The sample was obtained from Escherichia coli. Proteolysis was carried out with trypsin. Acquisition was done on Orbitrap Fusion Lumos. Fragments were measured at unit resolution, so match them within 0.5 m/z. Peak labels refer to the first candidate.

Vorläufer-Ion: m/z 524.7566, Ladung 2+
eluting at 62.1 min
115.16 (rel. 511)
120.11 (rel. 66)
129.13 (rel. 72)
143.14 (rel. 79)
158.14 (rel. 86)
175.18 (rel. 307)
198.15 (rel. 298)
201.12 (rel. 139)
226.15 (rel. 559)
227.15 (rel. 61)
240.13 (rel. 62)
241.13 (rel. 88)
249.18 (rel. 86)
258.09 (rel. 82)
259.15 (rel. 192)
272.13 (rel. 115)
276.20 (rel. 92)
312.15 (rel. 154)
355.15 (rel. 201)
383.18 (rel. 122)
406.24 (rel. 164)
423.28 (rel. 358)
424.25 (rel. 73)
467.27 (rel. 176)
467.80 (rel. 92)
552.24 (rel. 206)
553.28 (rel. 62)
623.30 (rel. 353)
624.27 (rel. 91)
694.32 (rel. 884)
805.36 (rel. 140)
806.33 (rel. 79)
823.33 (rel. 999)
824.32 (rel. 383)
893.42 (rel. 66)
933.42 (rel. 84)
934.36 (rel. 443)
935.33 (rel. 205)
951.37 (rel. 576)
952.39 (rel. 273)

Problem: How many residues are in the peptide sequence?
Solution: It has 9 residues.

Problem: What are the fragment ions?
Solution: 175.18 = y1 +R; 623.30 = y5; 312.15 = y5²⁺; 694.32 = y6 +A; 823.33 = y7 +E; 226.15 = b2 +QP; 355.15 = b3 +E; 158.14 = y1-NH3; 272.13 = y2-H2O; 805.36 = y7-H2O; 198.15 = a2; 624.27 = y5 13C; 824.32 = y7 13C

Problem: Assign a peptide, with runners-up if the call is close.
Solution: QPEALGYDR
Confidence in the match: 0.90
Close rivals: PQEALGYDR (prob. 0.05)
Two adjacent residues could be the other way round.

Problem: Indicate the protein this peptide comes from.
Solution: Exonuclease (AU473_21320, A0AAN1AJN5), residues 298 to 306; the same sequence is also encoded elsewhere (other genes: 3).

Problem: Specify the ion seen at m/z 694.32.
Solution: The signal at m/z 694.32 corresponds to y6, namely the last 6 residues (ALGYDR), charge 1+.

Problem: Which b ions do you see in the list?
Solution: b2 and b3.